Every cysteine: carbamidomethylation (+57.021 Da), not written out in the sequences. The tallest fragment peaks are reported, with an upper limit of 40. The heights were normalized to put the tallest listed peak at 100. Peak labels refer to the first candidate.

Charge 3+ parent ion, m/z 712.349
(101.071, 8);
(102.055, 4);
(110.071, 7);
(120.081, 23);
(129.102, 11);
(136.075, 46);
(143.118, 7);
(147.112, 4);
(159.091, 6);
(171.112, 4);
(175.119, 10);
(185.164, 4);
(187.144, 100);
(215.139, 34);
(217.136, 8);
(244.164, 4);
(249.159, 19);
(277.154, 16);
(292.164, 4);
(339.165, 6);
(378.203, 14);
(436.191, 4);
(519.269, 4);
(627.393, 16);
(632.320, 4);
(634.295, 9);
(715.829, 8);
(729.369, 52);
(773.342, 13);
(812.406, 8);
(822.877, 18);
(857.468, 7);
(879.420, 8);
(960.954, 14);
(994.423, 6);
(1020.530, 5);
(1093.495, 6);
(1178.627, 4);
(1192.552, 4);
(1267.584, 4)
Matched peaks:
- 187.144: a(2)
- 729.369: y(6)
- 136.075: immonium Y
- 215.139: b(2)
- 249.159: internal IY-CO
- 822.877: y(13)^2
- 277.154: internal IY
- 378.203: b(3)
- 960.954: y(15)^2
- 773.342: y(12)^2
- 175.119: y(1)
- 634.295: y(10)^2
- 879.420: y(14)^2
- 715.829: y(11)^2
- 857.468: y(7)
- 1020.530: y(8)
- 632.320: y(5)
- 1267.584: y(10)
- 292.164: internal YK
- 436.191: y(3)
Best hit: TIYLVDYSCYKPPVTCR (prob. 0.99)
Calculated monoisotopic mass: 2134.0227 Da; Matched intensity: 73%; Bonds covered: 12 of 16; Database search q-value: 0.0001; Precursor neutral mass: 2134.025 Da
Probably co-isolated: GAHLGGVYGLGFADDSHVVSSGEDACIR [z=4] - y(4) 519.269, b(9) 812.406, y(9) 994.423, y(10) 1093.495, y(11) 1192.552

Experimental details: Organism of origin: Arabidopsis thaliana. Recorded for this sample: material: anthers; time: flower stage 12-15; genotype: wild type; extract: anti-FLAG immunoprecipitation. enzyme=trypsin. Fragment spectra were generated by HCD and measured on LTQ.